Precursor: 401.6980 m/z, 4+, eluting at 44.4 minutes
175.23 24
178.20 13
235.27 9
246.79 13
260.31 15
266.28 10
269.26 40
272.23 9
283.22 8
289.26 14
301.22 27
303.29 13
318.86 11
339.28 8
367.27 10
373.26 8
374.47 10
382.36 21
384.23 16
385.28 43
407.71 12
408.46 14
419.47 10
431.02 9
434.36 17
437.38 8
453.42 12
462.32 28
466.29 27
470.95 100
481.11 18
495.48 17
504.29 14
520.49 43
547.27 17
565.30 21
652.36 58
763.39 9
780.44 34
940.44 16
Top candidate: GKDTYVC(cam)QWYKR (99%)
Elemental formula: C72H106N20O20S
Error: +1.0 ppm
Cleavages seen: 8 of 11
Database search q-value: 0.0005
Protein match: Cytochrome c oxidase subunit (COX6B1, A0A6J0V3Y5)
Position in protein: 50-61
Species: Pogona vitticeps
Precursor neutral mass: 1602.763 Da
Assigned peaks:
175.23  y1
303.29  y2
466.29  y3
652.36  y4
780.44  y5
940.44  y6
470.95  y6(2+)
520.49  y7(2+)
301.22  b3
565.30  b5
763.39  y5-17
384.23  b4-18
385.28  b4-17
547.27  b5-18
283.22  b3-18 or b5(2+)

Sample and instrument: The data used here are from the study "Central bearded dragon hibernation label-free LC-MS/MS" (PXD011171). Derived from Pogona vitticeps. Proteins were digested with trypsin. MS/MS acquired on Orbitrap Fusion Lumos. MS2 resolution: low (0.5 m/z tolerance).